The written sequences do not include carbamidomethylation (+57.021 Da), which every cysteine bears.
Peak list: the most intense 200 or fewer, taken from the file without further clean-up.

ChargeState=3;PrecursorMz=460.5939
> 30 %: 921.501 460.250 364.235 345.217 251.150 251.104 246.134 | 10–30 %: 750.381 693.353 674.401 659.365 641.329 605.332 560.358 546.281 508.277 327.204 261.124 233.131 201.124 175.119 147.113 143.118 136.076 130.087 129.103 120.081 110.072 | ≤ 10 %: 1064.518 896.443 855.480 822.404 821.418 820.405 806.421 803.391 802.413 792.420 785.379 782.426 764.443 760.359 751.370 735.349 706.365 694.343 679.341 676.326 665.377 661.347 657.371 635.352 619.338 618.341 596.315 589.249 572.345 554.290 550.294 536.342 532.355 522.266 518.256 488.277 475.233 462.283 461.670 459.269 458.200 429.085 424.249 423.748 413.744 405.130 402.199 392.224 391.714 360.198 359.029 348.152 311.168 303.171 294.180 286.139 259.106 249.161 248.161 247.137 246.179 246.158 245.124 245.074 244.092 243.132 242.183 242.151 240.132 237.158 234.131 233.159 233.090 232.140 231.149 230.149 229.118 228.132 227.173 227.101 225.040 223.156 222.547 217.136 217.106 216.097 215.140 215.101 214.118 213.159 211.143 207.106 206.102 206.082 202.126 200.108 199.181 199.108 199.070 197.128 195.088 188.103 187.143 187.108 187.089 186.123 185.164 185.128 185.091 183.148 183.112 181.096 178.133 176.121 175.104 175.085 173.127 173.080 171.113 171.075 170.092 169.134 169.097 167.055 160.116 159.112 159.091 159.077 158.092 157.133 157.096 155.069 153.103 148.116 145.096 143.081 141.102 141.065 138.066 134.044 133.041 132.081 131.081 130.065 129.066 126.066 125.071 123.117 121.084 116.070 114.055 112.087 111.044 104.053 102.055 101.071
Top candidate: HLLPVNTPYPTK [0.99]
Precursor error: -0.7 ppm; Share of listed intensity explained: 48%; Species: Sordaria macrospora; Measured neutral mass: 1378.760 Da; Peptide ends: one end was not made by the enzyme; Stretches of unproven order: H1-L2
Explained peaks: imm H (110.072), y2-NH3++ (116.070), y1-H2O (129.103), y1-NH3 (130.087), imm Y (136.076), y1 (147.113), y1 isotope (148.116), int. PV-CO (169.134), int. TP-CO (171.113), int. TP-H2O (181.096), int. LP-CO (183.148), int. VN-CO (186.123), int. NT-CO (188.103), int. PV (197.128), int. TP (199.108), int. LP (211.143), int. VN (214.118), int. NT (216.097), a2 (223.156), y2-H2O (230.149), b4++ (231.149), int. PY-CO (233.131), y4-NH3++ (246.134), y2 (248.161), b2 (251.150), int. PY (261.124), y5++ (303.171), y3-H2O (327.204), y3 (345.217), b3 (364.235), y7-NH3++ (402.199), y4 (508.277), b5 (560.358), y5 (605.332), b6-NH3 (657.371), b6 (674.401), y7-H2O (802.413), y7-NH3 (803.391), b8-NH3 (855.480)

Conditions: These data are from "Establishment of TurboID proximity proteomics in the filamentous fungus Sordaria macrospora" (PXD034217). Species: Sordaria macrospora. The sample: material: mycelium; medium: Sordaria Westergaard's medium with 50 nM biotin and 40 mg/L arginine; time: 4 days growth; treatment: biotin boost 10 µM, 30 min; extract: biotin affinity purification (Strep-Tactin). Digestion of the proteins employed trypsin. Acquisition instrument: Q Exactive HF. Fragment m/z values are singly charged equivalents where a charge could be assigned, and as recorded otherwise.